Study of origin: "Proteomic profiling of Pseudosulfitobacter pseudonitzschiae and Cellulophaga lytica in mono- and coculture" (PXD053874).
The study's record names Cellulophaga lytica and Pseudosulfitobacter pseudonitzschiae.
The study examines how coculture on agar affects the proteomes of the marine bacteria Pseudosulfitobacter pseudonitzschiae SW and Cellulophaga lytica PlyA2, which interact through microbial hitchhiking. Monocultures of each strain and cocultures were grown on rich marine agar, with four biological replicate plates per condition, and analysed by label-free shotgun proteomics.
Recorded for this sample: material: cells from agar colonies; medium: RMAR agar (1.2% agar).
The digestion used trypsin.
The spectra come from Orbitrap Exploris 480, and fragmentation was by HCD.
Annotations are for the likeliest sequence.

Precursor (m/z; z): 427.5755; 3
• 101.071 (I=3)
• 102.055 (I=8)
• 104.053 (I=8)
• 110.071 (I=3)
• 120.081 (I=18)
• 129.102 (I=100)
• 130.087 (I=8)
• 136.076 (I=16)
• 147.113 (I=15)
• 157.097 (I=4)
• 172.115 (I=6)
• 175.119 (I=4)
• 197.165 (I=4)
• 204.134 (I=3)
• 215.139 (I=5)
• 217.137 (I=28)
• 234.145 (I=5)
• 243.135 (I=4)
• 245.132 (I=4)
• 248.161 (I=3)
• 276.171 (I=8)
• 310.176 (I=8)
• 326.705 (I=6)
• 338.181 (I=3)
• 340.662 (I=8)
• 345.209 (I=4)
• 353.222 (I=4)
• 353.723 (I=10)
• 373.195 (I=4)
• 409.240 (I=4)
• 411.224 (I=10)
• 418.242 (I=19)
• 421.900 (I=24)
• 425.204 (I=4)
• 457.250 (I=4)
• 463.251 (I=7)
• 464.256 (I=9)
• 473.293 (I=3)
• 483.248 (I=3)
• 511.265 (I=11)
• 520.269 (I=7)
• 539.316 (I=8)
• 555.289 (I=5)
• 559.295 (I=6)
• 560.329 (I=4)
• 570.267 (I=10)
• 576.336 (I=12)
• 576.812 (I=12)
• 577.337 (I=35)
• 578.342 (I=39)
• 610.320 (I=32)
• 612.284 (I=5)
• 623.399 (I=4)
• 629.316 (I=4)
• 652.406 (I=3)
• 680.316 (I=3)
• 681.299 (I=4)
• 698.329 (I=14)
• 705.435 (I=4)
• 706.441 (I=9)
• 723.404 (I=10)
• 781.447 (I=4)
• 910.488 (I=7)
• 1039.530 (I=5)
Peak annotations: y1 +K 147.113; y2 +T 248.161; y3 +Y 411.224; y4 +K 539.316; y5 +L 652.406; y5++ 326.705; y6 +E 781.447; y7 +E 910.488; y8 +E 1039.530; y8++ 520.269; y9++ +I 576.812; b5 629.316; y1-H2O 129.102; y1-NH3 130.087; y8-H2O++ 511.265; b3-H2O 353.222; b4-NH3 483.248; b5-NH3 612.284; b9-NH3++ 559.295; parent-NH3+++ 421.900; imm(E) 102.055; imm(Y) 136.076
Best hit: KIEEELKYTK 99%
Formula: C58H97N13O19 | Bond coverage: 9 of 9 | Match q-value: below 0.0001 | Source protein: Valine--tRNA ligase (valS, F0RAM1) | Precursor neutral mass: 1279.705 Da